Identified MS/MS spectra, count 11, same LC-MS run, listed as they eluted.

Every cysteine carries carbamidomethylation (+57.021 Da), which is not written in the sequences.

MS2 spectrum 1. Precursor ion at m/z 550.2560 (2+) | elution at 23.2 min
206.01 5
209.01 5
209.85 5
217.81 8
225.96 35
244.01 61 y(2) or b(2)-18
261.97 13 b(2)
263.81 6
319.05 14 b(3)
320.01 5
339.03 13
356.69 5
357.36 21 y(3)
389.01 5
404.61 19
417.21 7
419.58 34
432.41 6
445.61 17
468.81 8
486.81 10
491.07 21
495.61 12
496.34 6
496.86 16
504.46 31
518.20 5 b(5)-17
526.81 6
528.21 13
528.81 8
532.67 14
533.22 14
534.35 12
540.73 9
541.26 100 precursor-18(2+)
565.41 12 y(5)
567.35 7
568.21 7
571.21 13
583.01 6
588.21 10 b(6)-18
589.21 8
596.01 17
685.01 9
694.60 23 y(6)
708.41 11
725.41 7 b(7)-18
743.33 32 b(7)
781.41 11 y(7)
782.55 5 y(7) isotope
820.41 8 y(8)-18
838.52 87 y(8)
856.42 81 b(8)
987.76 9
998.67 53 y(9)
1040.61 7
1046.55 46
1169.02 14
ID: TCGSEAHLPK
Estimated probability: 99%
Runners-up: -
PTMs: only the fixed ones; Molecular formula: C45H74N14O16S; Precursor error: -13.9 ppm; Measured neutral mass: 1098.497 Da

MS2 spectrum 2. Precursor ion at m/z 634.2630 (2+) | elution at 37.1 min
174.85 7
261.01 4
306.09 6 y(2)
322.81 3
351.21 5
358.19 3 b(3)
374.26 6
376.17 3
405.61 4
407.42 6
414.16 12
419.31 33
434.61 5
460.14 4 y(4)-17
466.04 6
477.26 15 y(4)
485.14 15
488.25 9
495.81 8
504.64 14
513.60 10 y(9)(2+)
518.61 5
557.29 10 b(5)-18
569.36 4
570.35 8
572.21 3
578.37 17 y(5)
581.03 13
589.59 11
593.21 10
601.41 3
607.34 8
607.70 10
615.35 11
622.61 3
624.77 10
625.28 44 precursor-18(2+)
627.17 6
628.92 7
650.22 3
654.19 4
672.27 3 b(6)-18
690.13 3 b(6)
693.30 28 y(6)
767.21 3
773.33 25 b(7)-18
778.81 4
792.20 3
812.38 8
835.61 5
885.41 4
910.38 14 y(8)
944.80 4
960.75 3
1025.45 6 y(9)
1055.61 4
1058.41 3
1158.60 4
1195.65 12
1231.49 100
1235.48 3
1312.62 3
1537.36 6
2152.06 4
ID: ELDGCDTGNMR
Estimated probability: 99%
Runners-up: -
PTMs: only the fixed ones; Molecular formula: C47H78N16O21S2; Precursor error: +11.5 ppm; Measured neutral mass: 1266.511 Da

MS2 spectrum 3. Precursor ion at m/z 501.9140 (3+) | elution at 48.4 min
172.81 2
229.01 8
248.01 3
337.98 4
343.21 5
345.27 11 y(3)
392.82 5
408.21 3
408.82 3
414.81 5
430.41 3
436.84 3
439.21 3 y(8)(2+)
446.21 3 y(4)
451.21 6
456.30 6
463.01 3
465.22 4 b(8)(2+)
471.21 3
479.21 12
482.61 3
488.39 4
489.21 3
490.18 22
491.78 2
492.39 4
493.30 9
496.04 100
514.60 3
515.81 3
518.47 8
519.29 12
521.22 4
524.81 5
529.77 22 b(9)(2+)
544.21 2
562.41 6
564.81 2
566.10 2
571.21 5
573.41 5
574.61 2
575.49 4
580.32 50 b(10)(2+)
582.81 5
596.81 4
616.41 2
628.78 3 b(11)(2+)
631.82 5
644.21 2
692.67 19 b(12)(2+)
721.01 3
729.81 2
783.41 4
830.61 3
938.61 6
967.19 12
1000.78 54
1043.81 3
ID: RLDELSSQETPKT
Estimated probability: 95%
Runners-up: -
PTMs: none; Molecular formula: C62H106N18O25; Precursor error: -24.9 ppm; Measured neutral mass: 1502.720 Da

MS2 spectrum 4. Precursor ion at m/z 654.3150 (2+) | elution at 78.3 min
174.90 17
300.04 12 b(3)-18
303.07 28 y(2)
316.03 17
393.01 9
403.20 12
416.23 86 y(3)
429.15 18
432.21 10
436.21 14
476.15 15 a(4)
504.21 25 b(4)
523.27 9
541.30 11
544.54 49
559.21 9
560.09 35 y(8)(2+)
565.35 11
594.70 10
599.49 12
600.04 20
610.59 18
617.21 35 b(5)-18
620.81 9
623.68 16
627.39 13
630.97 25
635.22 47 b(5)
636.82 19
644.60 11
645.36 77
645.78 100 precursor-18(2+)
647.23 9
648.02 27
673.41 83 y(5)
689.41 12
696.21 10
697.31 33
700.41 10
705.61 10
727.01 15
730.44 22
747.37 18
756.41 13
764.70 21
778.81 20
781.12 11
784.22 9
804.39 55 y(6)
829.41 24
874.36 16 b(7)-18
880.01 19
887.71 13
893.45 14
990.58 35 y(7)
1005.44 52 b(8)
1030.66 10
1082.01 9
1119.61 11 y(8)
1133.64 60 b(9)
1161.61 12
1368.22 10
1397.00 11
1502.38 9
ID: TSEWMEQIQR
Estimated probability: 99%
Runners-up: -
PTMs: none; Molecular formula: C55H86N16O19S; Precursor error: +13.6 ppm; Measured neutral mass: 1306.615 Da

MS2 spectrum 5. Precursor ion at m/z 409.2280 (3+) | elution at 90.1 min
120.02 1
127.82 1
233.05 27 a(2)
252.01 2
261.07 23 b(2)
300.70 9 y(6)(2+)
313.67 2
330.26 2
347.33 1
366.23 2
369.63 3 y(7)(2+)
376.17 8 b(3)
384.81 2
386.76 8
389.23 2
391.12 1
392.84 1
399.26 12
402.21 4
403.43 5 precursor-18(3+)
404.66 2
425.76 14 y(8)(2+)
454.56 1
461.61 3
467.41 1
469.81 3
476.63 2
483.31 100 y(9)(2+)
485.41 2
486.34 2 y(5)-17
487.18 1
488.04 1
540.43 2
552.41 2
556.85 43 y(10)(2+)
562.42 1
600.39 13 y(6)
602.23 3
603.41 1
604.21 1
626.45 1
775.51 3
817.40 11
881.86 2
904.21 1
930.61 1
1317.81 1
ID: LFDLHPDAGLK
Estimated probability: 99%
Runners-up: -
PTMs: none; Molecular formula: C57H88N14O16; Precursor error: +9.7 ppm; Measured neutral mass: 1224.662 Da

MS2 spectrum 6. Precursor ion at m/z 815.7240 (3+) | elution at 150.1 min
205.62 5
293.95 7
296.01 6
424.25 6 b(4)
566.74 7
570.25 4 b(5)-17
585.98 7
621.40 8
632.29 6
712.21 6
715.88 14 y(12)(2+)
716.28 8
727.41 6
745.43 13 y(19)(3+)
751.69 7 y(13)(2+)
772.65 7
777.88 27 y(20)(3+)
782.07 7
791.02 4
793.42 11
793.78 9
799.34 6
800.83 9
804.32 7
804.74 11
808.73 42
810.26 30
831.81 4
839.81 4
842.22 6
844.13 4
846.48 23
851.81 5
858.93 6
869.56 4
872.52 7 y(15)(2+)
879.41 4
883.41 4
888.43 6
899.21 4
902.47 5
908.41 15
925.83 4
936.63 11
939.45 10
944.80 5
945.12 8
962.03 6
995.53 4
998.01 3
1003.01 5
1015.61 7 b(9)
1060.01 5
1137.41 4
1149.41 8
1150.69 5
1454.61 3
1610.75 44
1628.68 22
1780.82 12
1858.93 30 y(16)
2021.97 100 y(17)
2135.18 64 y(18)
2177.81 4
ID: NPVIYDELAADLVEEQKDIDR
Estimated probability: 90%
Runners-up: -
PTMs: none; Molecular formula: C106H169N27O39; Precursor error: -23.3 ppm; Measured neutral mass: 2444.150 Da

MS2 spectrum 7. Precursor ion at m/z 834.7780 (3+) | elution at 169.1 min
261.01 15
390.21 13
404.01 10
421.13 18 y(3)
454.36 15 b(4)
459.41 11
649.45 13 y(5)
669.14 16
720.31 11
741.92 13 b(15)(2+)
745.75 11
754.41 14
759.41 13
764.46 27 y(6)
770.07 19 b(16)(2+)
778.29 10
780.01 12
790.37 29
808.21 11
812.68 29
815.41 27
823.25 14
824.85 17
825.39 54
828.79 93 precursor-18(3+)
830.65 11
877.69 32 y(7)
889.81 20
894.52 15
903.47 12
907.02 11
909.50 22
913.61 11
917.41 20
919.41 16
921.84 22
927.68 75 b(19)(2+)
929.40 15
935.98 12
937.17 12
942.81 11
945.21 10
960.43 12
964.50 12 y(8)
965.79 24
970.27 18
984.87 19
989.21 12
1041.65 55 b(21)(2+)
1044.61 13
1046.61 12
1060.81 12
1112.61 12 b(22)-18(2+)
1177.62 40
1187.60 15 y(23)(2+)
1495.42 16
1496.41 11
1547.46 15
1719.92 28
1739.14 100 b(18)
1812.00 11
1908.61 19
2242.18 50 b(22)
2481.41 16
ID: KLVIPSIGGAAEMLTGSLDDICNK
Estimated probability: 99%
Runners-up: -
PTMs: only the fixed ones; Molecular formula: C107H184N28O36S2; Precursor error: +10.1 ppm; Measured neutral mass: 2501.312 Da

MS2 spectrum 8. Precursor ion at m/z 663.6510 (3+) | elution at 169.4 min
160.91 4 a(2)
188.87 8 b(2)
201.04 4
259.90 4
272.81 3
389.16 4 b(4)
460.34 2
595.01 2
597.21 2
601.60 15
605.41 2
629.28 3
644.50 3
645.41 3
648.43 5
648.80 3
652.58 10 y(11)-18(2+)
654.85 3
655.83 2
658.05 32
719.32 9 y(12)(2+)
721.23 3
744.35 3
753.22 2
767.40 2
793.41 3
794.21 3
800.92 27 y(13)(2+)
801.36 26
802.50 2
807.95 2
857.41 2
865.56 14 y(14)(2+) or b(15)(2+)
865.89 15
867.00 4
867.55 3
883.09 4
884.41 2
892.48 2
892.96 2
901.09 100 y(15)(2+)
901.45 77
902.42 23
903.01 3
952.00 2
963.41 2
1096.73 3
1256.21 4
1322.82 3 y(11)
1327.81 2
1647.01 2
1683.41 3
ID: GMAEYDLIADIWVDHLK
Estimated probability: 99%
Runners-up: -
PTMs: none; Molecular formula: C91H137N21O27S; Precursor error: -20.2 ppm; Measured neutral mass: 1987.931 Da

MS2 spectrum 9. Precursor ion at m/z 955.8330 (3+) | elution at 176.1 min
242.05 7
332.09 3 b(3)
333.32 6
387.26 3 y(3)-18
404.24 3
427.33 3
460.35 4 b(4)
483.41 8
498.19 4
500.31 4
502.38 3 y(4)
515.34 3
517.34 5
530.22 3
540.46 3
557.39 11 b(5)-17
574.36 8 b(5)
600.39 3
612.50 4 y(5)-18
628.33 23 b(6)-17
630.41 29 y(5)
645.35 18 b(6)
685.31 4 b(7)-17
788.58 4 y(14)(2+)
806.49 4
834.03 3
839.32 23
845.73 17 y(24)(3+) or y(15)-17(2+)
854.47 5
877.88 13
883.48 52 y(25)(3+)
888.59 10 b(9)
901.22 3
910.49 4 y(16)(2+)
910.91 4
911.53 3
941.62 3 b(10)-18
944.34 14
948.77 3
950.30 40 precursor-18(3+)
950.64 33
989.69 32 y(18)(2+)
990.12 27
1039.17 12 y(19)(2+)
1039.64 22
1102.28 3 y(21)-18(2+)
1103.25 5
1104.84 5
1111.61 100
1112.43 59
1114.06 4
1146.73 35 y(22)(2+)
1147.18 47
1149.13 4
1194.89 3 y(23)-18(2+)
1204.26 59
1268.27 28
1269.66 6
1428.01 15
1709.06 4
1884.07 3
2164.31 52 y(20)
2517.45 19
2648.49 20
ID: FALQNAGSVASLMLTTEAMIADKPEEK
Estimated probability: 90%
Runners-up: -
PTMs: none; Molecular formula: C124H205N31O42S2; Precursor error: +16.5 ppm; Measured neutral mass: 2864.477 Da

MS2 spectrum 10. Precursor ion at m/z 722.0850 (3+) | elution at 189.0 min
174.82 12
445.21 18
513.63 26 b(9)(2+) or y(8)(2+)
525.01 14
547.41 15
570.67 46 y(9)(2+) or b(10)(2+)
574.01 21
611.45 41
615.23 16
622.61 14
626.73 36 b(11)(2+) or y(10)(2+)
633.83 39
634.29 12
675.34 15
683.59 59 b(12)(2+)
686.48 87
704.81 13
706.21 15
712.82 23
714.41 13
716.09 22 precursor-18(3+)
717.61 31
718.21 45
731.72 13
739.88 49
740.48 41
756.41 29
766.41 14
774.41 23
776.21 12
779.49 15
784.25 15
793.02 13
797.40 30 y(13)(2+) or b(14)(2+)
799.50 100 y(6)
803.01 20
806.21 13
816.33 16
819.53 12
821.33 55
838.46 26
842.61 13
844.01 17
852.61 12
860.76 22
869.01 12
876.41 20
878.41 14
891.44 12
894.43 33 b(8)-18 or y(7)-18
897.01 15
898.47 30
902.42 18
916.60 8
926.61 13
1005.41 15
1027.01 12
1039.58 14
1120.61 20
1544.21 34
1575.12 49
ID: ALTERLNNINIIVQRLQR
Estimated probability: 90%
Runners-up: -
PTMs: none; Molecular formula: C93H166N32O27; Precursor error: -12.4 ppm; Measured neutral mass: 2163.233 Da

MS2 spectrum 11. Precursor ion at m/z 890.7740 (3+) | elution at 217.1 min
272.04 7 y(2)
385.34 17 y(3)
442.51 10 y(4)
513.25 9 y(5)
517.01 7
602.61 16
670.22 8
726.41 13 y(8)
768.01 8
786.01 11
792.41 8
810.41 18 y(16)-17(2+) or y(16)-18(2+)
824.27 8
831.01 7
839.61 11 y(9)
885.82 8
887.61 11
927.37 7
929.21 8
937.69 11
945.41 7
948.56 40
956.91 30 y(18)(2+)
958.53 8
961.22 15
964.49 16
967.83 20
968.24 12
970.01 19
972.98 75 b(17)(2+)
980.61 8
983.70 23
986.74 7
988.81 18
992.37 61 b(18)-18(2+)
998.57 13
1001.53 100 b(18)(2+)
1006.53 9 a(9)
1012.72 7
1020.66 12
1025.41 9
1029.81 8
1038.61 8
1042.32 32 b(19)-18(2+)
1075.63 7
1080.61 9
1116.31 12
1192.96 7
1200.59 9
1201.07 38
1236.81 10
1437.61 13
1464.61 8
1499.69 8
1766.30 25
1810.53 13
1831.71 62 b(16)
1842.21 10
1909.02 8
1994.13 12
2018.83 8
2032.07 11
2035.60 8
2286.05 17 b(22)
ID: TVSLDELFEEGYDAVYLGVGAGLPR
Estimated probability: 90%
Runners-up: -
PTMs: none; Molecular formula: C121H184N28O40; Precursor error: -8.3 ppm; Measured neutral mass: 2669.300 Da

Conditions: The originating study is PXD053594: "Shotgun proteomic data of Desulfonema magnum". Origin (species): Desulfonema magnum str. Montpellier. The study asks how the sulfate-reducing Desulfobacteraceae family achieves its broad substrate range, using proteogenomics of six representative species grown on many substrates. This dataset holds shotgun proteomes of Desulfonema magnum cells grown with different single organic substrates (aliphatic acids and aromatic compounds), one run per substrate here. Cell pellets lysed in urea/thiourea buffer, reduced, alkylated, in-solution trypsin digest (1 µg); nanoLC trap-column with 25 cm C18 column, 240 min gradient; captive spray ESI, amaZon speed ETD ion trap, positive mode, top-20 MS/MS. The proteins were cleaved with trypsin. Instrument | Bruker Daltonics amaZon series. MS2 resolution: low (0.5 m/z tolerance).